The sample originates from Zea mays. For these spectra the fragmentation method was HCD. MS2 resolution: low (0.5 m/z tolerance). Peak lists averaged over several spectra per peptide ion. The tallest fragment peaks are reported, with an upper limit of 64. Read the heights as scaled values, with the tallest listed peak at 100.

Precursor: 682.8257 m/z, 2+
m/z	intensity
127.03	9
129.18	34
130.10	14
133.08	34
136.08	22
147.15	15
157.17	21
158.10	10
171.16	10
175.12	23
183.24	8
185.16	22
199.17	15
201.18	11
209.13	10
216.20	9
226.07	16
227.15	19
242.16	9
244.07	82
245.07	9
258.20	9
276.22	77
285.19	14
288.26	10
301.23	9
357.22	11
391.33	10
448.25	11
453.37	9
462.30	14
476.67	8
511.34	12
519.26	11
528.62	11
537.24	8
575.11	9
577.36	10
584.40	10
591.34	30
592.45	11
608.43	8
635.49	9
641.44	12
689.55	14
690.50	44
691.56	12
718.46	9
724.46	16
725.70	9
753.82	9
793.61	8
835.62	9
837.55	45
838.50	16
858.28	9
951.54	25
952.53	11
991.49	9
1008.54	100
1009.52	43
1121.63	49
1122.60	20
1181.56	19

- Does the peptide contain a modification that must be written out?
  Negative.

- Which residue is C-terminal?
  Arginine, symbol R.

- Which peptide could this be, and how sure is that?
  DQLGNFVEADTR, very strong, 99%

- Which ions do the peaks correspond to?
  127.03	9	n/a
129.18	34	n/a
130.10	14	n/a
133.08	34	n/a
136.08	22	n/a
147.15	15	n/a
157.17	21	y1-H2O
158.10	10	n/a
171.16	10	n/a
175.12	23	y1
183.24	8	n/a
185.16	22	n/a
199.17	15	n/a
201.18	11	n/a
209.13	10	n/a
216.20	9	a2
226.07	16	b2-H2O
227.15	19	b2-NH3
242.16	9	n/a
244.07	82	b2
245.07	9	n/a
258.20	9	y2-H2O
276.22	77	y2
285.19	14	n/a
288.26	10	n/a
301.23	9	n/a
357.22	11	b3
391.33	10	y3
448.25	11	n/a
453.37	9	n/a
462.30	14	y4
476.67	8	n/a
511.34	12	b5-NH3
519.26	11	n/a
528.62	11	n/a
537.24	8	n/a
575.11	9	n/a
577.36	10	n/a
584.40	10	n/a
591.34	30	y5
592.45	11	y5 iso1
608.43	8	n/a
635.49	9	n/a
641.44	12	n/a
689.55	14	n/a
690.50	44	y6
691.56	12	y6 iso1
718.46	9	n/a
724.46	16	n/a
725.70	9	n/a
753.82	9	n/a
793.61	8	n/a
835.62	9	n/a
837.55	45	y7
838.50	16	y7 iso1
858.28	9	n/a
951.54	25	y8
952.53	11	y8 iso1
991.49	9	y9-NH3
1008.54	100	y9
1009.52	43	y9 iso1
1121.63	49	y10
1122.60	20	y10 iso1
1181.56	19	n/a

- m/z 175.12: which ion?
  m/z 175.12 = y1; the last residue (R), charge 1+.

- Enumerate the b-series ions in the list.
  b2 and b3.

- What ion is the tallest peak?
  Assignment for m/z 1008.54: y9, i.e. the last 9 residues (GNFVEADTR), charge 1+.